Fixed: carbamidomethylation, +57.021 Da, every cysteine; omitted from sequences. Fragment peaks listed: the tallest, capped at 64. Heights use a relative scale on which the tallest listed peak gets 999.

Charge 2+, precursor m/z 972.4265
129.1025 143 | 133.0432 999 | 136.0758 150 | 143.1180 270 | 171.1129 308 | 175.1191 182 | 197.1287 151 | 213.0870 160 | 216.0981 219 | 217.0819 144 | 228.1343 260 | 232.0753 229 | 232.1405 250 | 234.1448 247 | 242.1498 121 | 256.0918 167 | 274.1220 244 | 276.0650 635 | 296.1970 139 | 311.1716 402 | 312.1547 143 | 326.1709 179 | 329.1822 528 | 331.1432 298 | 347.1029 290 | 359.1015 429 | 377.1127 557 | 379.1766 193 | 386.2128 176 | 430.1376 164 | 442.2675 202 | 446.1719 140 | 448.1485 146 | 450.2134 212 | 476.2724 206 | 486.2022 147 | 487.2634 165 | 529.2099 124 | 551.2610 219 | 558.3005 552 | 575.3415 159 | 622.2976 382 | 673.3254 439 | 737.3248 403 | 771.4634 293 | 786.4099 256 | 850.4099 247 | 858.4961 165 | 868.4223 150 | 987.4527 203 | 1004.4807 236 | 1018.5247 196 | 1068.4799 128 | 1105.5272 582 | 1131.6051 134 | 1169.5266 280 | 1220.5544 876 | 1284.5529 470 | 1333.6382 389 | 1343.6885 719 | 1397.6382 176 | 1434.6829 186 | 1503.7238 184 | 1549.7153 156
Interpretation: VACDTLDTW(diox)IDATAM(ox)GR
Confidence: good
Modifications: dioxidation on W9 and oxidation on M15
Calculated mass: 1942.8401 Da
Explained intensity: 60%
Backbone bonds with an ion: 15 of 16
Marked peaks: C(cam) immonium 133.0432; a2+ 143.1180; b2+ 171.1129; y1+ 175.1191; y2+ 232.1405; b3+ 331.1432; internal ACD 347.1029; internal CDT-H2O 359.1015; internal CDT 377.1127; y3+ 379.1766; y4-CH4SO+ 386.2128; b4+ 446.1719; internal ACDT 448.1485; y4+ 450.2134; y5-CH4SO+ 487.2634; b5-H2O+ 529.2099; y5+ 551.2610; y6-CH4SO+ 558.3005; y6+ 622.2976; y7-CH4SO+ 673.3254; y7+ 737.3248; y8-CH4SO+ 786.4099; y8+ 850.4099; y9-CH4SO+ 1004.4807; y9+ 1068.4799; y10-CH4SO+ 1105.5272; y10+ 1169.5266; y11-CH4SO+ 1220.5544; y11+ 1284.5529; y12-CH4SO+ 1333.6382; y12+ 1397.6382; y13-CH4SO+ 1434.6829; y14-CH4SO+ 1549.7153

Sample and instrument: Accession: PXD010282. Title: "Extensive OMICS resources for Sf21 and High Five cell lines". Species listed for the study: Spodoptera frugiperda and Trichoplusia ni. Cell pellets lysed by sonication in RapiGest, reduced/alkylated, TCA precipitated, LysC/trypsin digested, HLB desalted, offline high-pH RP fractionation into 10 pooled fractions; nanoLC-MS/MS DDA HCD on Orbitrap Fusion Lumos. Conditions of this sample: strain: Sf21; material: cells; extract: tryptic peptides, high pH reversed-phase prefractionated; method: MaxQuant Andromeda peak list, HCD FTMS. Proteins were digested with trypsin. Where isotope peaks gave a fragment's charge, it was converted to its singly charged m/z.